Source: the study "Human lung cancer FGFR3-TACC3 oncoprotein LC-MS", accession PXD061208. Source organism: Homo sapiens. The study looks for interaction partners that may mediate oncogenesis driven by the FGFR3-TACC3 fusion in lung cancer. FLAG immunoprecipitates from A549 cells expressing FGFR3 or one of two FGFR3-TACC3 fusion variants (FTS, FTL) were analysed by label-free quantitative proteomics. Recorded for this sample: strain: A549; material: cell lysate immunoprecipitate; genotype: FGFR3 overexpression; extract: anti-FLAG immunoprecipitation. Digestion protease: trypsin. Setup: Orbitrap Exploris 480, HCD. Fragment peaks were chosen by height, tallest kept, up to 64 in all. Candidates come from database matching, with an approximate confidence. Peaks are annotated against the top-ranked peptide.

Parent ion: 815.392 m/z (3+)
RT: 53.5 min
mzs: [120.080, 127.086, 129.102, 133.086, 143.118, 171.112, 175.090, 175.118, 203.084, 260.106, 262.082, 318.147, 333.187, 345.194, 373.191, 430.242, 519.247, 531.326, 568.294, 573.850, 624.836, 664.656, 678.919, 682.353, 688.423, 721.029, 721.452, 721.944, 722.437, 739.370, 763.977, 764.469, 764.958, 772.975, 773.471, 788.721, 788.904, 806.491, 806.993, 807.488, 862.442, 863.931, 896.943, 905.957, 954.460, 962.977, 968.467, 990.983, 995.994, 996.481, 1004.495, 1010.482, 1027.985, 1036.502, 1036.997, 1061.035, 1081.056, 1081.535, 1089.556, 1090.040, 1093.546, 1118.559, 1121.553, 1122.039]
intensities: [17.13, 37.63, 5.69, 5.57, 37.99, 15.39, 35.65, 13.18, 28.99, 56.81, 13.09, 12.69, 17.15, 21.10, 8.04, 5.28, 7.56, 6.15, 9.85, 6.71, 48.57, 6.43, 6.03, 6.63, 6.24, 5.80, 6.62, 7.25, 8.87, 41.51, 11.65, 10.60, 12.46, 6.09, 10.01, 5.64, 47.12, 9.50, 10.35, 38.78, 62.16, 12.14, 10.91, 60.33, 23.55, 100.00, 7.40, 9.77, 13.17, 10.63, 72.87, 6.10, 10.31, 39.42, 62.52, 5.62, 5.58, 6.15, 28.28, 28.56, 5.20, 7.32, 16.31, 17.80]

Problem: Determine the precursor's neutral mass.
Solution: 2443.154 Da, calculated as (m/z − 1.00728) × 3.

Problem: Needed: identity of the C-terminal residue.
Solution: Arginine (R).

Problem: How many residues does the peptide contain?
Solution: The peptide has 22 residues.

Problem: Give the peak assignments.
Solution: 175.12 -> y1 +R; 333.19 -> y3 +AS; 519.25 -> y5 +GE; 430.24 -> y8^2 +RIA; 568.29 -> y10^2 +FE; 624.84 -> y11^2 +I; 682.35 -> y12^2 +D; 739.37 -> y13^2 +N; 788.90 -> y14^2 +V; 862.44 -> y15^2 +F; 905.96 -> y16^2 +S; 962.98 -> y17^2 +N; 1036.50 -> y18^2 +M(+15.99); 1121.55 -> y20^2 +GI; 203.08 -> b2 +AM; 260.11 -> b3 +G; 373.19 -> b4 +I; 1118.56 -> y10-17; 896.94 -> y16-18^2; 1004.50 -> y18-64^2; 1027.99 -> y18-17^2; 954.46 -> b17-18^2; 175.09 -> a2; 345.19 -> a4; 143.12 -> GI-28 internal; 171.11 -> GI internal; 318.15 -> GIM(+15.99) internal; 120.08 -> imm F; 1037.00 -> y18^2 13C

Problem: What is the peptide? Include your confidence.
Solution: AMGIM(+15.99)NSFVNDIFERIAGEASR
Assignment confidence: 99%